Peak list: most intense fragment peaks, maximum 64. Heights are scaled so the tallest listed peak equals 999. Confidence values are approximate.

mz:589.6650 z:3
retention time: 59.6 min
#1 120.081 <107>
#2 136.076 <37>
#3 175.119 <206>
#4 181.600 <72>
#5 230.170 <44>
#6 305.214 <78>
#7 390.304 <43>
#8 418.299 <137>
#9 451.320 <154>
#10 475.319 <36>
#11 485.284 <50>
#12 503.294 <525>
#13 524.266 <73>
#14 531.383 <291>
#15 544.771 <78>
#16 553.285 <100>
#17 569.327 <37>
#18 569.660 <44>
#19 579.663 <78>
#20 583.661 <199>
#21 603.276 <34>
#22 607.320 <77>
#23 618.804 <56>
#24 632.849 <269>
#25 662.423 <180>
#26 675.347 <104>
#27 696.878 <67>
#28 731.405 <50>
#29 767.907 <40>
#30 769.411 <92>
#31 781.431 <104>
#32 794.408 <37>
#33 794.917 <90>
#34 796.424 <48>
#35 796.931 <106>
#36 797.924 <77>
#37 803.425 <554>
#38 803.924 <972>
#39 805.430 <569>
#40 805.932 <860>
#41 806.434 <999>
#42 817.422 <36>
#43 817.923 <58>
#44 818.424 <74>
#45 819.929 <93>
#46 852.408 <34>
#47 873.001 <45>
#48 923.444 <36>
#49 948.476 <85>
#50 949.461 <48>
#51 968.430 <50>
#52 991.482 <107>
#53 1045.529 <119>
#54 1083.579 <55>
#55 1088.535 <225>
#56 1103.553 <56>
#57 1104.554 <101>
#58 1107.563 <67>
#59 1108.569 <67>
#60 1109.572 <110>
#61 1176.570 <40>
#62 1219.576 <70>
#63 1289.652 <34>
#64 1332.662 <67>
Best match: (tmtpro)-IIMPPSALDQLSR, carrying a sodium ion in place of a proton (+21.982 Da) at an undetermined site (confidence 40%); alternatively another sequence or form (confidence 60%)
Ions assigned: 175.12 y1, 305.21 cleaved tag, 390.30 a1, 418.30 b1, 485.28 y4-H2O, 503.29 y4, 531.38 b2, 544.77 y10-NH3++, 553.29 y10++, 583.66 precursor-H2O+++, 603.28 internal PPSALD(na), 618.80 y11++, 662.42 b3, 675.35 y12++, 991.48 y9-NH3, 1088.54 y10-NH3, 1219.58 y11-NH3, 1332.66 y12-NH3

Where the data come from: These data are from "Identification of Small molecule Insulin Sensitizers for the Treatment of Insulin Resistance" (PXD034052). The material is from Mus musculus. The sample: multiplex: pooled TMTpro-16plex channels of mixed experimental conditions. Protease: trypsin. Acquired on Orbitrap Eclipse with HCD.